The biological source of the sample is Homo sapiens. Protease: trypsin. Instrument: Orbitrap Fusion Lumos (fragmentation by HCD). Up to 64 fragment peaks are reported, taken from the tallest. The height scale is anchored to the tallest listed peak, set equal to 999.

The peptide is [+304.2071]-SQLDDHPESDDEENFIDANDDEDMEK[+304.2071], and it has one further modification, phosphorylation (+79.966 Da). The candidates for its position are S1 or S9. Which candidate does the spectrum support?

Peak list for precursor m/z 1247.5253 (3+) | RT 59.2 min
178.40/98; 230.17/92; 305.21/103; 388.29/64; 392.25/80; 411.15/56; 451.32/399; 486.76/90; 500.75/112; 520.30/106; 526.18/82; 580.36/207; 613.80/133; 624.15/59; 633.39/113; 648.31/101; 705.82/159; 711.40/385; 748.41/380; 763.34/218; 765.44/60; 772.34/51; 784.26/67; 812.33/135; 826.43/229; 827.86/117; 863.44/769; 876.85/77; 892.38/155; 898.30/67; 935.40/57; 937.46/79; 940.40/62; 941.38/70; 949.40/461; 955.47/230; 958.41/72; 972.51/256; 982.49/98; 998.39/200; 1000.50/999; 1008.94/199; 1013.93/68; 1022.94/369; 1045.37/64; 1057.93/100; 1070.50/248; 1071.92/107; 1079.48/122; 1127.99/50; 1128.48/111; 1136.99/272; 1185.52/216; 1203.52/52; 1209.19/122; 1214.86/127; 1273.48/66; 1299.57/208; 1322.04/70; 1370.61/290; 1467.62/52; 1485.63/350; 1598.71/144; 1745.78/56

Judged by b4+ at 748.41, b5+ at 863.44 and b6+ at 1000.50, the fit is to S9 and not to S1. S9 carries the modification: [+304.2071]-SQLDDHPES[+79.9663]DDEENFIDANDDEDMEK[+304.2071].

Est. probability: 99%
Interpreted peaks: 451.32: y1+ +K[+304.2071]; 580.36: y2+ +E; 711.40: y3+ +M; 826.43: y4+ +D; 955.47: y5+ +E; 1070.50: y6+ +D; 1185.52: y7+ +D; 1299.57: y8+ +N; 1370.61: y9+ +A; 1485.63: y10+ +D; 1598.71: y11+ +I; 1745.78: y12+ +F; 392.25: b1+ +[+304.2071]-S; 520.30: b2+ +Q; 633.39: b3+ +L; 748.41: b4+ +D; 863.44: b5+ +D; 1000.50: b6+ +H; 500.75: b6++; 613.80: b8++ +PE; 812.33: b11++ +S[+79.9663]DD; 876.85: b12++ +E; 941.38: b13++ +E; 998.39: b14++ +N; 1071.92: b15++ +F; 937.46: y5-H2O+; 1467.62: y10-H2O+; 1322.04: y20-H3PO4++; 982.49: b6-H2O+; 648.31: b9-H3PO4++; 705.82: b10-H3PO4++; 763.34: b11-H3PO4++; 827.86: b12-H3PO4++; 892.38: b13-H3PO4++; 949.40: b14-H3PO4++; 1022.94: b15-H3PO4++; 1079.48: b16-H3PO4++; 1136.99: b17-H3PO4++; 972.51: a6+; 1214.86: precursor-H3PO4+++; 624.15: internal PES[+79.9663]DD; 305.21: cleaved tag